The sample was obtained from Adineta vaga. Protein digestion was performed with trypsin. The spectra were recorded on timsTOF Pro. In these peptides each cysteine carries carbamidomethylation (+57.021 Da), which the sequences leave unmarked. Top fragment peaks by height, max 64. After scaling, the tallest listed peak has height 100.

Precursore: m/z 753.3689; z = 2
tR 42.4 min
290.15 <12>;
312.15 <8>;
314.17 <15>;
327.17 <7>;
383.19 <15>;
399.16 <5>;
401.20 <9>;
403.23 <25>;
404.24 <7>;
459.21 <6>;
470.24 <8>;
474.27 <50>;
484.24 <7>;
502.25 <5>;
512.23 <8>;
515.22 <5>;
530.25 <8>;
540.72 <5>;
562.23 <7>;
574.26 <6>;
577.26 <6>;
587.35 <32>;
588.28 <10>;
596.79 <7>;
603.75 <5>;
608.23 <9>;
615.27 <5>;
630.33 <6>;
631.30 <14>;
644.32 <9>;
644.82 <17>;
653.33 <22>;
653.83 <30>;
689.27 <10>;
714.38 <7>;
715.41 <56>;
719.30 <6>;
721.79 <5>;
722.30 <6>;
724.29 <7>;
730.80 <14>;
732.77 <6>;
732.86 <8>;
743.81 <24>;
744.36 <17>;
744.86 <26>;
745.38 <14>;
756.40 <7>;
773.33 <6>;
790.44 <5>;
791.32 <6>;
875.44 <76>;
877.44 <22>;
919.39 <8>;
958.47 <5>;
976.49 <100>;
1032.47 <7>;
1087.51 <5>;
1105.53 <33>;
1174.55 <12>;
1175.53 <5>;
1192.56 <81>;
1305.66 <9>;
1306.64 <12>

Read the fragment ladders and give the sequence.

The neutral mass is 1504.723 Da for the 2+ precursor at m/z 753.3689.

Starting from water plus a proton (19.018), the y series reads from the C-terminus:
y2 290.15: +271.13 = possibly D + R (order not shown)
y3 403.23: +113.08 = L/I
y4 474.27: +71.04 = A
y5 587.35: +113.08 = L/I
y6 715.41: +128.06 = Q
y7 875.44: +160.03 = C(+57.02)
y8 976.49: +101.05 = T
y9 1105.53: +129.04 = E
y10 1192.56: +87.03 = S
y11 1305.66: +113.10 = L/I
End of the y ladder to MH+: 200.07 = possibly A + E (order not shown)

b ladder, read from the N-terminal end, beginning with a proton (1.007):
b 314.17: +313.16 = residues left unassigned
b 401.20: +87.03 = S
b 530.25: +129.05 = E
b 631.30: +101.05 = T
b 791.32: +160.02 = C(+57.02)
b 919.39: +128.07 = Q
b 1032.47: +113.08 = L/I

From these steps alone: (200.07 Da)LSETCQLAL(271.13 Da). L stands for leucine or isoleucine, which have the same mass.

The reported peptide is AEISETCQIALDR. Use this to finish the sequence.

200.07 Da is AE, whose residues add up to 200.080.
271.13 Da is DR, whose residues add up to 271.128.
The peptide's calculated mass is 1504.719 Da.

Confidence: 99%
Annotation:
290.15	y2
314.17	b3
383.19	b4-H2O
401.20	b4
403.23	y3
459.21	EISE internal
474.27	y4
502.25	a5
512.23	b5-H2O
530.25	b5
587.35	y5
596.79	y10++
631.30	b6
644.32	y11-H2O++
653.33	y11++
653.83	y11++ 13C
715.41	y6
744.36	precursor-H2O++
744.86	precursor-NH3++
791.32	b7
875.44	y7
919.39	b8
958.47	y8-H2O
976.49	y8
1032.47	b9
1105.53	y9
1174.55	y10-H2O
1192.56	y10
1305.66	y11